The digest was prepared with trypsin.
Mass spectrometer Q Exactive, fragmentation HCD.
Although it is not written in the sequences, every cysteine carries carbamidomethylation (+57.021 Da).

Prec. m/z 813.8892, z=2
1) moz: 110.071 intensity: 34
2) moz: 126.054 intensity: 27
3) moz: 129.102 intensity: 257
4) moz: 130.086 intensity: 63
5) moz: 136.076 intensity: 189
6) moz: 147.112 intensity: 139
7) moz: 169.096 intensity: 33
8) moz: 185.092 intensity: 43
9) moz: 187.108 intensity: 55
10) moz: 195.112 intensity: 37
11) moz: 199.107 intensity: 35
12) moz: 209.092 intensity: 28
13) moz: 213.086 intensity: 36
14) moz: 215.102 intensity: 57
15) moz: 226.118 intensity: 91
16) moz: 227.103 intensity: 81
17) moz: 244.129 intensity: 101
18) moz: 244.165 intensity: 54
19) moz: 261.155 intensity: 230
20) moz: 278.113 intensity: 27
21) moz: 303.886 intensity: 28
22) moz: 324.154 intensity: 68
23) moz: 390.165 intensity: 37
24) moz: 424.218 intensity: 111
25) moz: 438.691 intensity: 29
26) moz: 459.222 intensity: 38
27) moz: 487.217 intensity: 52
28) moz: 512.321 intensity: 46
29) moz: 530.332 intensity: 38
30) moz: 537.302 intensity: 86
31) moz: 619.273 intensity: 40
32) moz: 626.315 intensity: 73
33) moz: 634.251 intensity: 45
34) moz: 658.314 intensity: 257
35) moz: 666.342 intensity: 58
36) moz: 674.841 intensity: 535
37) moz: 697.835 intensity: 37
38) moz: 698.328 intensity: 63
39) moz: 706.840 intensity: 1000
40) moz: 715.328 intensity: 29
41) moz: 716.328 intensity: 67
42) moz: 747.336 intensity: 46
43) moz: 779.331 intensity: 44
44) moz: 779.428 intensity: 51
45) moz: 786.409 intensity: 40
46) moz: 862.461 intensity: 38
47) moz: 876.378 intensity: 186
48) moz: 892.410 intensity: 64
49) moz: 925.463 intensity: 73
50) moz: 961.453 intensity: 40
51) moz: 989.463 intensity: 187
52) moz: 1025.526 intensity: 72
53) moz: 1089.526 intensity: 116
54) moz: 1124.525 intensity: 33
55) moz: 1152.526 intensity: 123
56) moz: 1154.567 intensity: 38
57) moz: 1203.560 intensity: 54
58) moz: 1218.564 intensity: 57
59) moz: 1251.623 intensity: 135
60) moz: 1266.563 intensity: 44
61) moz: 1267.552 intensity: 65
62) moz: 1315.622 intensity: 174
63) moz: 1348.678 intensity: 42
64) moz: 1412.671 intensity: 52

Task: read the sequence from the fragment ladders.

The precursor has m/z 813.8892 and charge 2+, which gives a neutral mass of 1625.764 Da.

y series from the C-terminal end, starting value H2O + H+ (19.018):
y1 147.112: +128.094 = K
y2 261.155: +114.043 = N
y3 424.218: +163.063 = Y
y4 537.302: +113.084 = L/I
y5 666.342: +129.040 = E
y6 779.428: +113.086 = L/I
y8 1089.526: +310.098 = a gap that could be M(+15.99) + Y
y9 1218.564: +129.038 = E
y10 1315.622: +97.058 = P
y11 1412.671: +97.049 = P
Last y -> MH+ (whole peptide): 214.10 = a gap that could be D + V

Series: b; read from: N-terminus; start: a proton (1.007):
b2 215.102: +214.095 = a gap that could be D + V
b(n) 1203.560: +988.458 = a gap, left open
MH+ less water exceeds the last b ion by 405.20, corresponding to a gap, left open

Reading, N- to C-terminus: <214.095>PPE<310.098>LELYNK (unresolved stretches are given as masses). Read L as L or I.

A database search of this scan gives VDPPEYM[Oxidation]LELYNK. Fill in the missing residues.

VD weighs 214.095, for the gap of 214.095.
YM[Oxidation] weighs 310.099, for the gap of 310.098.
The whole peptide comes to 1625.765 Da, against 1625.764 measured.

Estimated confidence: almost certain, 99%
Ions assigned: 706.840 is y11^2; 674.841 is y11-CH4SO^2; 129.102 is y1-H2O; 658.314 is y10^2; 261.155 is y2; 136.076 is imm(Y); 1315.622 is y10; 147.112 is y1; 1251.623 is y10-CH4SO; 1089.526 is y8; 424.218 is y3; 244.129 is y2-NH3; 537.302 is y4; 227.103 is PE internal; 626.315 is y10-CH4SO^2; 1025.526 is y8-CH4SO; 324.154 is PPE internal; 698.328 is y11-NH3^2; 130.086 is y1-NH3; 666.342 is y5; 1218.564 is y9; 215.102 is b2; 187.108 is a2; 1203.560 is b10; 1412.671 is y11; 487.217 is PPEY internal; 779.428 is y6; 747.336 is PPEYM[Oxidation]L internal; 634.251 is PPEYM[Oxidation] internal; 779.331 is PEYM[Oxidation]LE internal; 185.092 is DP-CO internal; 1348.678 is y11-CH4SO; 862.461 is y7-CH4SO; 1154.567 is y9-CH4SO; 195.112 is PP internal; 390.165 is PEY internal; 697.835 is y11-H2O^2; 213.086 is DP internal; 199.107 is PE-CO internal; 209.092 is PE-H2O internal; 278.113 is YN internal